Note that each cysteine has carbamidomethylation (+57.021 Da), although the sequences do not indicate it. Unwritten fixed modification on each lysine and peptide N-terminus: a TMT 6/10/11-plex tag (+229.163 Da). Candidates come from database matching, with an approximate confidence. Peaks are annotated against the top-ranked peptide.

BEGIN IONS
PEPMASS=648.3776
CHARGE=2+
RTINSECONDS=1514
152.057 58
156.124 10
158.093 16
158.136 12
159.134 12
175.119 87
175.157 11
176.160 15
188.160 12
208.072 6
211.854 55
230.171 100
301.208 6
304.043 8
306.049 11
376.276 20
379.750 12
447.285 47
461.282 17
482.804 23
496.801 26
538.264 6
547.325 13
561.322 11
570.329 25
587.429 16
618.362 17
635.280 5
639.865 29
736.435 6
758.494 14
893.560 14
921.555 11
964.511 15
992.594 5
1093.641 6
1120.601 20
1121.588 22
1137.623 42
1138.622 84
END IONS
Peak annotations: {"y1": 175.119, "y4": 538.264, "b1": 587.429, "b3": 758.494, "b4": 921.555, "b4++": 461.282, "b5": 992.594, "b5++": 496.801, "b6++": 561.322, "y1-NH3": 158.093, "y5-NH3": 635.280, "a4": 893.560, "parent-NH3++": 639.865, "whole tag": 230.171}
Likeliest peptide: KGNYAER
P(correct): 0.98
Mods: only the fixed ones
Monoisotopic mass: 1294.7399 Da
Precursor error: +0.6 ppm
Matched intensity: 39%
Bond coverage: 5 of 6
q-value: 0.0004
Order not fixed by the main ion series: G2-N3

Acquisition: This sample is of Mus musculus origin. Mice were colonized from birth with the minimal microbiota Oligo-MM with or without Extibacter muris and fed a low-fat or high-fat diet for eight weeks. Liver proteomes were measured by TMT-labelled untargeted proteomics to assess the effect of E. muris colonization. Enzymatic digestion was performed using trypsin. Note that the instrument was Q Exactive HF.